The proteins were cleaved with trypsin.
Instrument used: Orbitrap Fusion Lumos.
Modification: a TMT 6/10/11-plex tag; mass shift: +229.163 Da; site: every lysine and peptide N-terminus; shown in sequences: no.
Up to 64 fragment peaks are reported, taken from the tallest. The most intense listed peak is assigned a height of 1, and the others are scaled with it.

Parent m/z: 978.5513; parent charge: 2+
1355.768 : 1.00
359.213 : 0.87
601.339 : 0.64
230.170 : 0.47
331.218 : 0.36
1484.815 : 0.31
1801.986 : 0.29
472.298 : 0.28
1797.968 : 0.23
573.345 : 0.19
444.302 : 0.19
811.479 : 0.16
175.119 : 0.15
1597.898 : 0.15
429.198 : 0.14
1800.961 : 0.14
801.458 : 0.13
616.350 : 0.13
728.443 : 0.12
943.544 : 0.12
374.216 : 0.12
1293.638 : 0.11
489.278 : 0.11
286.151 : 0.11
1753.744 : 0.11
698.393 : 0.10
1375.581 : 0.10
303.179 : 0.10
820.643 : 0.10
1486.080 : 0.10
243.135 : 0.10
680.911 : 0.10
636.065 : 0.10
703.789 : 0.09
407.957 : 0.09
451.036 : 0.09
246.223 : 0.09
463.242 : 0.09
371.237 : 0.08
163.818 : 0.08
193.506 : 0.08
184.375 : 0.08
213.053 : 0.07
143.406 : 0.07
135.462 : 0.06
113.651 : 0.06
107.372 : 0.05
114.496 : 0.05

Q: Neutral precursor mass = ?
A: 1955.088 Da = 2 × (m/z − 1.00728).

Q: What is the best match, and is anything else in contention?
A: EIEPITTSQALQIAGR
How sure: 0.99
Next best: none

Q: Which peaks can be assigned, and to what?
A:
175.119  y1
303.179  y3
728.443  y7
943.544  y9
1355.768  y13
1484.815  y14
1597.898  y15
359.213  b1
472.298  b2
601.339  b3
698.393  b4
811.479  b5
286.151  y3-NH3
331.218  a1
444.302  a2
573.345  a3
243.135  int IE
230.170  whole tag

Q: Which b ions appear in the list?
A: b1, b2, b3, b4 and b5.